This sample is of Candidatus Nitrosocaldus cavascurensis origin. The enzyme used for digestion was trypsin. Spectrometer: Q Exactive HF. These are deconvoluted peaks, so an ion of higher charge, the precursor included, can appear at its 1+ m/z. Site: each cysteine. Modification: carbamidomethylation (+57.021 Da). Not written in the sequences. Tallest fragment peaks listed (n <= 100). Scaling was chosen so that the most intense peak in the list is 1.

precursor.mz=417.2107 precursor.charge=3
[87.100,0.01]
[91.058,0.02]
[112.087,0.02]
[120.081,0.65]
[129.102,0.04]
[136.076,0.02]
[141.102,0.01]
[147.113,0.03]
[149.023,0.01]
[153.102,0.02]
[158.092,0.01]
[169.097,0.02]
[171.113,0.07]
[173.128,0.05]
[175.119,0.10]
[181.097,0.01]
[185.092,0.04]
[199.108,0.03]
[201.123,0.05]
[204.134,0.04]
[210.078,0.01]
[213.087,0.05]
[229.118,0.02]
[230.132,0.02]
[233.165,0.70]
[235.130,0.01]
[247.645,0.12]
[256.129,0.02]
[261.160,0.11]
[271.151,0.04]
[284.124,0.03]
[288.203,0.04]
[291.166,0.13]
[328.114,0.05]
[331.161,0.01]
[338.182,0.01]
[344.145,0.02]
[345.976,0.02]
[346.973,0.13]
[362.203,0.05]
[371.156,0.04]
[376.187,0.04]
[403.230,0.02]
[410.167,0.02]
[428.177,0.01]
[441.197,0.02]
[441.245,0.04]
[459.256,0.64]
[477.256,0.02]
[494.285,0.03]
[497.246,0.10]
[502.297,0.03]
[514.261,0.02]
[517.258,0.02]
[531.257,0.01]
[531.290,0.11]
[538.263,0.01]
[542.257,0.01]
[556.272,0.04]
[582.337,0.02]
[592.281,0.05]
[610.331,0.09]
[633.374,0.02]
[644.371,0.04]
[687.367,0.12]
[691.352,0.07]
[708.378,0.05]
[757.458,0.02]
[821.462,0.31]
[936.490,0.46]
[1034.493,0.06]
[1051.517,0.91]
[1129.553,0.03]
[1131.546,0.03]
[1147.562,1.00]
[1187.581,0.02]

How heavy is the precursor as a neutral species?
1248.610 Da, found by subtracting 1.00728 from the m/z and multiplying the difference by 3.

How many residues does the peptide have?
Residues: 10.

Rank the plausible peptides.
TPDDIVDRYR
Probability: 99%

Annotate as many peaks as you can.
1051.517 = y8+, 936.490 = y7+, 821.462 = y6+, 247.645 = y3++, 175.119 = y1+, 171.113 = a2+, 691.352 = y5-NH3+, 1034.493 = y8-NH3+, 328.114 = internal PDD, 592.281 = y4-NH3+, 708.378 = y5+, 199.108 = b2+, 494.285 = y3+, 1131.546 = y9-NH3+, 112.087 = immonium R-NH3, 517.258 = y8-H2O++, 441.197 = internal PDDI, 477.256 = y3-NH3+, 344.145 = internal DDI, 136.076 = immonium Y, 338.182 = y2+, 158.092 = y1-NH3+, 181.097 = b2-H2O+